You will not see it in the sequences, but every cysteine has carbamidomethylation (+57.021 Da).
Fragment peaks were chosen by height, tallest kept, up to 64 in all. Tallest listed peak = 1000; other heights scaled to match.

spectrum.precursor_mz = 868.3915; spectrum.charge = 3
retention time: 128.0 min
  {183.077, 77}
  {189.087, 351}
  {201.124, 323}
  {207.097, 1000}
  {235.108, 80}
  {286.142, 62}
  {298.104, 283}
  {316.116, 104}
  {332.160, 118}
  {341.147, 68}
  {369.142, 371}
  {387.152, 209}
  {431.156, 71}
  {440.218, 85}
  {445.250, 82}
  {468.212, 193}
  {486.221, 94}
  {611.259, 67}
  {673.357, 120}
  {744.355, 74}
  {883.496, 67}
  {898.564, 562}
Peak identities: 183.077 = b2-H2O, 189.087 = y2-H2O, 201.124 = TV internal, 207.097 = y2, 286.142 = DAV internal, 298.104 = b3-H2O, 316.116 = b3, 369.142 = b4-H2O, 387.152 = b4, 431.156 = DEW internal, 468.212 = b5-H2O, 486.221 = b5, 744.355 = b13-H2O^2
Best hit: EADAVDEWLKQYGDQFDWTVTS
Confidence in the match: toss-up
Measured neutral mass: 2602.153 Da

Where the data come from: The analysed material came from Microbacterium sp. Experimental condition: strain: HG3. The proteins underwent trypsin digestion. The experiment used Q Exactive HF as its mass spectrometer.